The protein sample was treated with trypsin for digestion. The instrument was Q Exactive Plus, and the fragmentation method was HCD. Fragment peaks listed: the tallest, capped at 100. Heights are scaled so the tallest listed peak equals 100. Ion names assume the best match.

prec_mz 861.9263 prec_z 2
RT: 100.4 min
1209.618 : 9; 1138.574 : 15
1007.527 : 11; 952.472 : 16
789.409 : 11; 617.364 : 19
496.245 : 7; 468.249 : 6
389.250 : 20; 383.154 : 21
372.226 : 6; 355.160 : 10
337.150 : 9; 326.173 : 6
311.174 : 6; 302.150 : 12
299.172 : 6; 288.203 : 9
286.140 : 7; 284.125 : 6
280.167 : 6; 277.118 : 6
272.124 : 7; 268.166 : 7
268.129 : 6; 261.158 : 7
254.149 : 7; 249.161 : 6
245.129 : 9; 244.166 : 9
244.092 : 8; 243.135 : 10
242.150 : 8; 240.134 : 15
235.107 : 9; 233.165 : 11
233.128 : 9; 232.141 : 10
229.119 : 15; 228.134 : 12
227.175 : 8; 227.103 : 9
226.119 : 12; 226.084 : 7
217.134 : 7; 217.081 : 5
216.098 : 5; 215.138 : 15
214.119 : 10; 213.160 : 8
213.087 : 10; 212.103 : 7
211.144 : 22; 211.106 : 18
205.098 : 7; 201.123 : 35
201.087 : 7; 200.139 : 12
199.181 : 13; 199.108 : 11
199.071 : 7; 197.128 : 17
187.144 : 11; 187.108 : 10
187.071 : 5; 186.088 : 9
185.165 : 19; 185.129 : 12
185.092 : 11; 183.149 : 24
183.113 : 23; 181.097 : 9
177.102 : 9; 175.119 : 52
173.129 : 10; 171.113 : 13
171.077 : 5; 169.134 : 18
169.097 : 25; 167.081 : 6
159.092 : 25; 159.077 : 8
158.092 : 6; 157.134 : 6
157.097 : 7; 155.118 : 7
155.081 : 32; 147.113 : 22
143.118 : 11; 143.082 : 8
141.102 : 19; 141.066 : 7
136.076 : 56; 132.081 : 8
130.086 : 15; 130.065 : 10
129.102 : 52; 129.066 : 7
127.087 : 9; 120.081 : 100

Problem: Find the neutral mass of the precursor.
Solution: The neutral mass is 1721.838 Da, from (m/z − 1.00728) × 2.

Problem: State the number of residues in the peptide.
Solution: The peptide is 16 residues long.

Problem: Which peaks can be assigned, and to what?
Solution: 136.076 = imm. Y; 158.092 = y(1)-17; 175.119 = y(1); 201.123 = a(2); 211.106 = b(2)-18; 229.119 = b(2); 268.129 = b(3)-18; 272.124 = internal VGD; 286.140 = b(3); 288.203 = y(2); 372.226 = y(3)-17; 383.154 = b(4)-18; 389.250 = y(3); 496.245 = b(5)-18; 617.364 = y(5); 789.409 = y(7); 952.472 = y(8); 1138.574 = y(10); 1209.618 = y(11)

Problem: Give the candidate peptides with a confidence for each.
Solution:
1) EVGDLASVYGDLDTIR - 0.90

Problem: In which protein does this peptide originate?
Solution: Leucine-binding protein domain-containing protein (BN381_10034, R4YVM7, Candidatus Neomicrothrix), residues 235 to 250.

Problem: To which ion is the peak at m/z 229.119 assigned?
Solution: That's b(2) at m/z 229.119, in other words the first 2 residues (EV), charge 1+.

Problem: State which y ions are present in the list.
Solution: y1, y2, y3, y5, y7, y8, y10 and y11.